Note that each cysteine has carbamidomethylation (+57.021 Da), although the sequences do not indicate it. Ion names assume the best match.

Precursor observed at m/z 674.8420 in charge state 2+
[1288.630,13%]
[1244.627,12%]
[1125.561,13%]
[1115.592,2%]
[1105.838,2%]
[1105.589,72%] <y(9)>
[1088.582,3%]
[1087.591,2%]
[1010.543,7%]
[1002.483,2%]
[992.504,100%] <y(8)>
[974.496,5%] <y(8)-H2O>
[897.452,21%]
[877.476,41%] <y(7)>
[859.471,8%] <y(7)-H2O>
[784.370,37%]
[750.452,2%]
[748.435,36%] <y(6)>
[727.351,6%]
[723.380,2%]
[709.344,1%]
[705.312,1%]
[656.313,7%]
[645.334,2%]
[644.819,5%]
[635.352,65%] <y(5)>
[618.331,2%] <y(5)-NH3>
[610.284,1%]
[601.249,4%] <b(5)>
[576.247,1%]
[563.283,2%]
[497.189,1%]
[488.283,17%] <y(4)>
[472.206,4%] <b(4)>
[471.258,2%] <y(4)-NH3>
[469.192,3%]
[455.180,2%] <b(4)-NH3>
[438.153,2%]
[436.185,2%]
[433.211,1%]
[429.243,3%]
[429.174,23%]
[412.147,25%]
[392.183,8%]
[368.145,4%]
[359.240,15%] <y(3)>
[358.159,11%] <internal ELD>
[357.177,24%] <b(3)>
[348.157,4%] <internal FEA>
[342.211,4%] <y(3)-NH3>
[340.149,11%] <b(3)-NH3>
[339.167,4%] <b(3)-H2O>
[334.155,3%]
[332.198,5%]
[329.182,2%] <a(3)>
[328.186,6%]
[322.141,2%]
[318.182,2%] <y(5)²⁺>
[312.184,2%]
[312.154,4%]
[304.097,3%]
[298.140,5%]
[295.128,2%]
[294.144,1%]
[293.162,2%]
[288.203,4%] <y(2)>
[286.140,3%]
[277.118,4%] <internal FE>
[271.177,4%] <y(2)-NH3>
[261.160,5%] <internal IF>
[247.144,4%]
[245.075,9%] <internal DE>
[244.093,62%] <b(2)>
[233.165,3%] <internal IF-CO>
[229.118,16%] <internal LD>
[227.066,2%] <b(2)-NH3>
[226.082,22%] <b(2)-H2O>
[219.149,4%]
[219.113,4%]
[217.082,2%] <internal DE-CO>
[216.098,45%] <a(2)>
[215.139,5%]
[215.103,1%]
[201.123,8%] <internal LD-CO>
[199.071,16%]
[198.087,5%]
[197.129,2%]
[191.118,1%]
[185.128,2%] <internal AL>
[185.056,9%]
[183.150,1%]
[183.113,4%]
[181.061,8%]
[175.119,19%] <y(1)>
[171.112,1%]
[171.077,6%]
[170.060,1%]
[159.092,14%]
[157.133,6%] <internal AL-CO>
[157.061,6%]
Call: NELDEIFEALR
Estimated confidence: very high, 99%
Close rivals: none
PTMs: none
Formula: C59H93N15O21
Precursor error: +1.8 ppm
Precursor neutral mass: 1347.669 Da

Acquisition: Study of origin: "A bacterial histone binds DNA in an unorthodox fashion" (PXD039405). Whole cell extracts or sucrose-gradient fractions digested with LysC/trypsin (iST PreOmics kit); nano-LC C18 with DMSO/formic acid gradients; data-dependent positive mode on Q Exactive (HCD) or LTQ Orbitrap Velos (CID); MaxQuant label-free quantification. Experimental condition: organism: Bdellovibrio bacteriovorus; material: cells; extract: whole cell extract; method: Q Exactive, HCD, 120 min gradient. Digestion enzyme: trypsin. Acquired with HCD fragmentation.